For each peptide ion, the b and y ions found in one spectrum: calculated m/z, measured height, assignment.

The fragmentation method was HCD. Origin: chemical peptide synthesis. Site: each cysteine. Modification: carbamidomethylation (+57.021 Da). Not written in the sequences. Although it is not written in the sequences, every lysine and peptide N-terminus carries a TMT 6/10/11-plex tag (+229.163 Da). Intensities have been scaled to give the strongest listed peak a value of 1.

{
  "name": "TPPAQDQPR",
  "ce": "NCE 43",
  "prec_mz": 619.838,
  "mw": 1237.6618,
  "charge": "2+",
  "masses": [175.119, 272.172, 331.218, 400.230, 406.206, 428.271, 454.733, 596.361, 643.316, 714.353, 724.419, 811.406, 839.446, 908.458],
  "heights": [0.380, 0.290, 0.780, 0.910, 0.160, 0.070, 0.260, 0.140, 0.100, 0.150, 0.090, 0.450, 0.260, 1.000],
  "ann": ["y1", "y2", "b1", "y3", "y7++", "b2", "y8++", "b4", "y5", "y6", "b5", "y7", "b6", "y8"]
}

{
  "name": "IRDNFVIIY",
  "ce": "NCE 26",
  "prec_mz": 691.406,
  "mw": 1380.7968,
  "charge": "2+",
  "masses": [182.081, 295.165, 343.254, 408.249, 438.250, 487.785, 544.327, 600.869, 614.382, 768.429, 875.494, 974.562, 1087.646, 1200.730],
  "heights": [0.030, 0.130, 0.040, 0.010, 0.020, 0.190, 0.810, 1.000, 0.060, 0.010, 0.020, 0.140, 0.300, 0.040],
  "ann": ["y1", "y2", "b1", "y3", "b5++", "b6++", "b7++", "b8++", "b3", "y6", "b5", "b6", "b7", "b8"]
}

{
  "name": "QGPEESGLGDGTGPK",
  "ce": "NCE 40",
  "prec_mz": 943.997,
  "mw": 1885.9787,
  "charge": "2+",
  "masses": [358.229, 376.276, 415.250, 473.328, 512.303, 530.350, 631.398, 641.346, 688.419, 770.388, 803.446, 857.420, 860.468, 914.442, 973.552, 1027.526, 1030.573, 1084.547, 1117.605, 1199.574, 1246.648, 1256.596, 1357.643, 1414.665, 1472.743, 1529.765],
  "heights": [1.000, 0.260, 0.440, 0.610, 0.030, 0.550, 0.120, 0.250, 0.640, 0.210, 0.070, 0.100, 0.160, 0.150, 0.040, 0.070, 0.070, 0.030, 0.070, 0.150, 0.020, 0.030, 0.030, 0.020, 0.020, 0.030],
  "ann": ["b1", "y1", "b2", "y2", "b3", "y3", "y4", "b4", "y5", "b5", "y6", "b6", "y7", "b7", "y8", "b8", "y9", "b9", "y10", "b10", "y11", "b11", "b12", "b13", "y13", "y14"]
}

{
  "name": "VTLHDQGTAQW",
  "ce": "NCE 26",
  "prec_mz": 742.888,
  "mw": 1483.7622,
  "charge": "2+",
  "masses": [205.097, 329.239, 333.156, 398.232, 404.193, 430.286, 462.261, 490.772, 505.241, 541.296, 543.370, 562.262, 576.814, 640.843, 680.429, 690.321, 795.456, 805.348, 923.515, 942.406, 980.536, 1081.584, 1152.621, 1156.538, 1280.680],
  "heights": [0.020, 0.030, 0.120, 0.040, 0.020, 0.030, 0.120, 0.160, 0.010, 0.280, 0.090, 0.020, 0.390, 1.000, 0.150, 0.020, 0.230, 0.020, 0.120, 0.030, 0.080, 0.120, 0.260, 0.030, 0.030],
  "ann": ["y1", "b1", "y2", "b5++", "y3", "b2", "b6++", "b7++", "y4", "b8++", "b3", "y5", "b9++", "b10++", "b4", "y6", "b5", "y7", "b6", "y8", "b7", "b8", "b9", "y10", "b10"]
}

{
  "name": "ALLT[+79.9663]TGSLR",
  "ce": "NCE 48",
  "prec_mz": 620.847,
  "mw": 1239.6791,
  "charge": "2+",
  "masses": [175.119, 288.203, 301.207, 414.291, 432.257, 527.375, 533.304],
  "heights": [0.740, 0.060, 1.000, 0.430, 0.060, 0.100, 0.070],
  "ann": ["y1", "y2", "b1", "b2", "y4", "b3", "y5"]
}

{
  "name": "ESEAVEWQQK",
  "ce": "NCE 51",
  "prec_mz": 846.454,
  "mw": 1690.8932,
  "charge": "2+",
  "masses": [359.213, 376.276, 446.245, 504.334, 575.287, 632.393, 646.325, 745.393, 818.472, 874.436],
  "heights": [0.530, 0.160, 0.380, 0.040, 1.000, 0.030, 0.580, 0.140, 0.020, 0.090],
  "ann": ["b1", "y1", "b2", "y2", "b3", "y3", "b4", "b5", "y4", "b6"]
}

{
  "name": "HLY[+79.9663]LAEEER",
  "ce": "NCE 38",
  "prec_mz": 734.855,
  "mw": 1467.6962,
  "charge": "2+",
  "masses": [175.119, 304.162, 367.229, 418.717, 433.204, 454.236, 480.313, 518.757, 562.247, 633.284, 723.343, 746.368, 836.427, 907.464, 989.398, 1036.507, 1102.482, 1165.549],
  "heights": [1.000, 0.570, 0.540, 0.150, 0.190, 0.100, 0.230, 0.060, 0.060, 0.120, 0.200, 0.090, 0.170, 0.130, 0.140, 0.190, 0.290, 0.130],
  "ann": ["y1", "y2", "b1", "b4++", "y3", "b5++", "b2", "b6++", "y4", "y5", "b3", "y6", "b4", "b5", "y7", "b6", "y8", "b7"]
}

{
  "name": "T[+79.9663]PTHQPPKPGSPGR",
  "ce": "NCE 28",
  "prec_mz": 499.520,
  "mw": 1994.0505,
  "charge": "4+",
  "masses": [175.119, 285.653, 342.208, 373.675, 374.559, 411.184, 437.705, 462.932, 464.282, 475.927, 486.231, 512.809, 528.965, 561.335, 570.299, 607.654, 625.364, 746.344, 874.402],
  "heights": [0.020, 0.010, 0.010, 0.110, 0.220, 0.090, 0.320, 0.040, 0.020, 0.020, 0.010, 0.180, 0.100, 1.000, 0.050, 0.020, 0.080, 0.040, 0.020],
  "ann": ["y1", "y6++", "y8+++", "b4++", "y9+++", "b1", "b5++", "y11+++", "y7++", "b8+++", "b6++", "y8++", "y13+++", "y9++", "y6", "b13+++", "y10++", "b4", "b5"]
}

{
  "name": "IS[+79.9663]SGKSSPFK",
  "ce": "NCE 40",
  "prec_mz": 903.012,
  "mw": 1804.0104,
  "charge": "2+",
  "masses": [343.254, 376.276, 523.344, 620.397, 648.390, 707.429, 794.461, 1151.719, 1208.740],
  "heights": [1.000, 0.730, 0.090, 0.860, 0.080, 0.220, 0.250, 0.060, 0.070],
  "ann": ["b1", "y1", "y2", "y3", "y8++", "y4", "y5", "y6", "y7"]
}

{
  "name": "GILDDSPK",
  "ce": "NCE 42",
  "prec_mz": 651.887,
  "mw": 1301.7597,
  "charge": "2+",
  "masses": [287.192, 376.276, 400.276, 473.328, 513.360, 560.361, 628.387, 675.387, 743.414, 790.414, 830.446, 903.498, 1016.583],
  "heights": [0.740, 0.530, 0.630, 0.850, 0.250, 0.790, 0.620, 0.290, 1.000, 0.120, 0.210, 0.130, 0.030],
  "ann": ["b1", "y1", "b2", "y2", "b3", "y3", "b4", "y4", "b5", "y5", "b6", "y6", "y7"]
}

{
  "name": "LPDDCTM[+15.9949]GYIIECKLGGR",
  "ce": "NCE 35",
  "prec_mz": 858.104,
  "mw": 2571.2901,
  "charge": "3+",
  "masses": [175.119, 232.140, 289.162, 343.254, 380.256, 402.246, 460.271, 524.792, 555.334, 581.334, 637.876, 670.361, 719.408, 747.919, 830.392, 919.534, 931.439, 951.976, 1009.489, 1048.577, 1115.529, 1135.496, 1161.661, 1274.745, 1437.809, 1494.830],
  "heights": [0.170, 0.030, 0.100, 1.000, 0.020, 0.070, 0.190, 0.050, 0.270, 0.090, 0.060, 0.420, 0.080, 0.130, 0.110, 0.150, 0.110, 0.040, 0.080, 0.220, 0.140, 0.040, 0.270, 0.190, 0.050, 0.130],
  "ann": ["y1", "y2", "y3", "b1", "y5++", "y4", "y6++", "y7++", "b3", "y8++", "y9++", "b4", "y10++", "y11++", "b5", "y6", "b6", "y14++", "y15++", "y7", "y17++", "b8", "y8", "y9", "y10", "y11"]
}

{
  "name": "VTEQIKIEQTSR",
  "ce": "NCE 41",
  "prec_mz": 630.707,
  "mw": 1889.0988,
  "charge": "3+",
  "masses": [175.119, 262.151, 329.239, 363.199, 430.286, 491.257, 545.825, 559.329, 579.368, 602.367, 620.300, 635.910, 666.396, 687.387, 700.432, 730.917, 733.384, 764.461, 781.441, 800.472, 814.985, 858.501, 1090.642, 1203.726, 1331.784, 1460.827, 1561.875],
  "heights": [1.000, 0.211, 0.822, 0.156, 0.333, 0.600, 0.111, 0.622, 0.933, 0.089, 0.300, 0.289, 0.144, 0.767, 0.378, 0.100, 0.322, 0.156, 0.355, 0.322, 0.033, 0.311, 0.133, 0.056, 0.033, 0.011, 0.122],
  "ann": ["y1", "y2", "b1", "y3", "b2", "y4", "y7++", "b3", "b6++", "y8++", "y5", "b7++", "y9++", "b4", "b8++", "y10++", "y6", "b9++", "y11++", "b5", "b10++", "b11++", "y7", "y8", "y9", "y10", "y11"]
}

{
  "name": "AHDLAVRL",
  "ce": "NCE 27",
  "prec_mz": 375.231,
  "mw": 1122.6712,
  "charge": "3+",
  "masses": [219.637, 277.150, 288.203, 301.207, 333.692, 387.271, 412.243, 438.266, 458.309, 553.293, 571.393, 686.420],
  "heights": [0.710, 1.000, 0.030, 0.210, 0.170, 0.240, 0.030, 0.240, 0.930, 0.350, 0.320, 0.180],
  "ann": ["b2++", "b3++", "y2", "b1", "b4++", "y3", "y7++", "b2", "y4", "b3", "y5", "y6"]
}